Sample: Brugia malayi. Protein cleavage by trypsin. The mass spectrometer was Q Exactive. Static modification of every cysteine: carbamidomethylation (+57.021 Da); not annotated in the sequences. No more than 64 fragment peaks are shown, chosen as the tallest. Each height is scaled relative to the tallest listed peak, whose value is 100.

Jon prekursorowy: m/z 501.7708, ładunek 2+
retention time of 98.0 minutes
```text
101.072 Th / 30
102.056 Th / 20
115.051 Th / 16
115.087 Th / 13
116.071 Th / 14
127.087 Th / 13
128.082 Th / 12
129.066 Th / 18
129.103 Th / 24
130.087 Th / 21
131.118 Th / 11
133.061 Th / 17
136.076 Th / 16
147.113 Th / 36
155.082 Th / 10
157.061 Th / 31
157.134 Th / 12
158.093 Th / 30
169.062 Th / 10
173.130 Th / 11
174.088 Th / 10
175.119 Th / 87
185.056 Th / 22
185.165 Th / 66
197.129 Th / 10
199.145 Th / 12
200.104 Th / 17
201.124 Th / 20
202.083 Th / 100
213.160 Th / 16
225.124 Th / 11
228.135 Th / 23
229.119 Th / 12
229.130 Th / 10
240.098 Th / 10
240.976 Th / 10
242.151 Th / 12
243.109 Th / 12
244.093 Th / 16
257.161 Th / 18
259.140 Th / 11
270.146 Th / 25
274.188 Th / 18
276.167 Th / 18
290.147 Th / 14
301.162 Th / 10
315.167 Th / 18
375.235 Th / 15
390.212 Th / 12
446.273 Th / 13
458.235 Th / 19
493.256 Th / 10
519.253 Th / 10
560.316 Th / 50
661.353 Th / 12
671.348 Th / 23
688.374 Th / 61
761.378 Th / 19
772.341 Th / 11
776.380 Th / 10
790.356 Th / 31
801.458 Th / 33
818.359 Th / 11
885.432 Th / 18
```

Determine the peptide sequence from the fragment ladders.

With a charge of 2+, the precursor at m/z 501.7708 amounts to 1001.527 Da as a neutral molecule.

The y-ion series, read from the C-terminus, with a start of 19.018 (water plus a proton):
y1 175.119: +156.101 = R
y2 276.167: +101.048 = T
y3 375.235: +99.068 = V
y4 446.273: +71.038 = A
y5 560.316: +114.043 = N
y6 688.374: +128.058 = Q
y7 801.458: +113.084 = L/I
Delta mass, final y ion to intact peptide (MH+): 201.08 = a gap (could be N + S, in either order)

b series from the N-terminal end, starting value H+ (1.007):
b2 202.083: +201.076 = a gap (could be N + S, in either order)
b3 315.167: +113.084 = L/I

Sequence with mass gaps: [201.076 Da]LQNAVTR. L is written for L/I.

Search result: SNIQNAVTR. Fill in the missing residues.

201.076 Da is SN, whose residues add up to 201.075.
Total: 1001.525 Da calculated, 1001.527 Da from the precursor.

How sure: firm, 99%
Peak annotations:
101.072	imm Q
158.093	y1-NH3+
174.088	a2+
175.119	y1+
185.056	b2-NH3+
202.083	b2+
259.140	y2-NH3+
276.167	y2+
315.167	b3+
375.235	y3+
446.273	y4+
493.256	p-NH3++
560.316	y5+
671.348	y6-NH3+
688.374	y6+
801.458	y7+